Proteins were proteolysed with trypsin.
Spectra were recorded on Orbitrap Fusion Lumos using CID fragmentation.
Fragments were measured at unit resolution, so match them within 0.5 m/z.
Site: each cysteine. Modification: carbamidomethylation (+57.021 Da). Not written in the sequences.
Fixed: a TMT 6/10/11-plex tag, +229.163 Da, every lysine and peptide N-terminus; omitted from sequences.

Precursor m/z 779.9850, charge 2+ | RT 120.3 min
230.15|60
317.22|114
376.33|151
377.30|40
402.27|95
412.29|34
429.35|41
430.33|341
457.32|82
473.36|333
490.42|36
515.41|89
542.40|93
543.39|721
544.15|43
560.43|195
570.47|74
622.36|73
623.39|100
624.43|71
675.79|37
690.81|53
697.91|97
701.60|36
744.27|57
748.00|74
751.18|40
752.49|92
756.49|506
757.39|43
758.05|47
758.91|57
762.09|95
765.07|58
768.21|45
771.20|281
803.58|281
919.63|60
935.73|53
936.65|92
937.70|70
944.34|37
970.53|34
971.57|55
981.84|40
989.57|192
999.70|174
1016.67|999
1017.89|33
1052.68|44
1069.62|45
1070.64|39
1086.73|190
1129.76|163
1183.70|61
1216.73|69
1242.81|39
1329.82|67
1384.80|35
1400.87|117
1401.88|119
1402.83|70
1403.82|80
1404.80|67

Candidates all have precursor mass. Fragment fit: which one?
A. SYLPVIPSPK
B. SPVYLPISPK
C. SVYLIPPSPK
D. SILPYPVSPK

D, sequence SILPYPVSPK. Number of matched b and y ions: 10 for A, 9 for B, 11 for C and 16 for D.

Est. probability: 99%
Matched peaks:
1016.67  y7
543.39  b3
756.49  y5
430.33  b2
473.36  y2
771.20  precursor-18^2+
803.58  b5
560.43  y3
1086.73  b8
999.70  b7
1129.76  y8
376.33  y1
317.22  b1
402.27  a2
542.40  y3-18
515.41  a3
1183.70  b9
919.63  y6
1069.62  b8-17
757.39  y5 M+1
377.30  y1 M+1
1242.81  y9
412.29  b2-18